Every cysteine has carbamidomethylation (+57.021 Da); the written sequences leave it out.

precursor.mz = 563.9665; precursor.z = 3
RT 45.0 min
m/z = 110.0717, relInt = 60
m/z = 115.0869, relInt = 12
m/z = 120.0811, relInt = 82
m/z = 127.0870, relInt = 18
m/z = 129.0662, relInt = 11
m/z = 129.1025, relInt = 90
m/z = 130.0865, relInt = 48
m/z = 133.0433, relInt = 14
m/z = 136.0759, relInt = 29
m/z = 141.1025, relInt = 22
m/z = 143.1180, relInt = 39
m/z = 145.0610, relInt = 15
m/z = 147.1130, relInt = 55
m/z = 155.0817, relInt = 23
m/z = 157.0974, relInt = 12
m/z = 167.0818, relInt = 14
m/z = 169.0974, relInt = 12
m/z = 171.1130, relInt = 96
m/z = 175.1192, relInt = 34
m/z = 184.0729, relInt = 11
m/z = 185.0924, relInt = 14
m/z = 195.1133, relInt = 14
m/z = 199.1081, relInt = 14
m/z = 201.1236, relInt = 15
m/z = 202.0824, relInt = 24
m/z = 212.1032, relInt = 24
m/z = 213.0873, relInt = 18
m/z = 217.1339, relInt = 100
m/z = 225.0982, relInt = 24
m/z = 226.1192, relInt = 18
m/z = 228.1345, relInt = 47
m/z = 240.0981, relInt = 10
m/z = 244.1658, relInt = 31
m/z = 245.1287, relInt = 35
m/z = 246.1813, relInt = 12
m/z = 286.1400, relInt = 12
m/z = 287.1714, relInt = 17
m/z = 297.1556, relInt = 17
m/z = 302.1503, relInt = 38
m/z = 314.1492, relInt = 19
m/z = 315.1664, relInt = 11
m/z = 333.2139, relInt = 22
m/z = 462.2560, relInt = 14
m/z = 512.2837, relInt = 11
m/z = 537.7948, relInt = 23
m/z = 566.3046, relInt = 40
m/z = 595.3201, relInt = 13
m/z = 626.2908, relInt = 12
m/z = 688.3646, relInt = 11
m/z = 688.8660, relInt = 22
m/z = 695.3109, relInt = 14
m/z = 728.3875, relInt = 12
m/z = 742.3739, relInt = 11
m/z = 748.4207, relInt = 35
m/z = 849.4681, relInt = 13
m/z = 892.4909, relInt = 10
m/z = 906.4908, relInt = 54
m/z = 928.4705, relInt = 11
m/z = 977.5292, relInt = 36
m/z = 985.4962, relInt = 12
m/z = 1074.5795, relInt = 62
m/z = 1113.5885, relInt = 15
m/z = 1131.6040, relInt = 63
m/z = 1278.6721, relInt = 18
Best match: LGGSPFGPAGTGKTESVK
Chance of being right: 99%
Modified residues: none | Molecular formula: C74H120N20O25 | Theoretical neutral mass: 1688.8733 Da | Intensity explained: 74% | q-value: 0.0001 | Precursor neutral mass: 1688.878 Da | Order not fixed by the main ion series: L1-G2, G12-T14
Peak identities: imm. F (120.08) | internal-GP-CO (127.09) | internal-AG (129.07) | y1-H2O (129.10) | y1-NH3 (130.09) | internal-PA-CO (141.10) | a2 (143.12) | internal-GS (145.06) | y1 (147.11) | internal-GP (155.08) | internal-SP-CO (157.10) | internal-SP-H2O (167.08) | internal-PA (169.10) | b2 (171.11) | internal-GGS-H2O (184.07) | internal-SP (185.09) | internal-GGS (202.08) | internal-PF-CO (217.13) | internal-GPA (226.12) | b3 (228.13) | internal-PF (245.13) | y2 (246.18) | a4 (287.17) | b4-H2O (297.16) | internal-PFG (302.15) | b4 (315.17) | y3 (333.21) | y4 (462.26) | internal-PAGTGK (512.28) | y11++ (537.79) | y12++ (566.30) | y14++ (688.36) | y7 (748.42) | y8 (849.47) | y9 (906.49) | y10 (977.53) | y11 (1074.58) | y12-H2O (1113.59) | y12 (1131.60) | y13 (1278.67)

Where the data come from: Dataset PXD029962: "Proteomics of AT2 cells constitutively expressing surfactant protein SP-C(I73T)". Origin (species): Mus musculus. AT2 cells isolated, proteins extracted by MPLEx, reduced, alkylated, trypsin digested, C18 desalted; nanoLC (70 cm C18) on Q Exactive HF-X, data-dependent HCD, label-free. Sample details: strain: C57BL/6J; material: isolated lung alveolar type 2 cells; genotype: Sftpc I73T knock-in (I73T/CreERT). The protease used was trypsin. Ion dissociation was performed by HCD.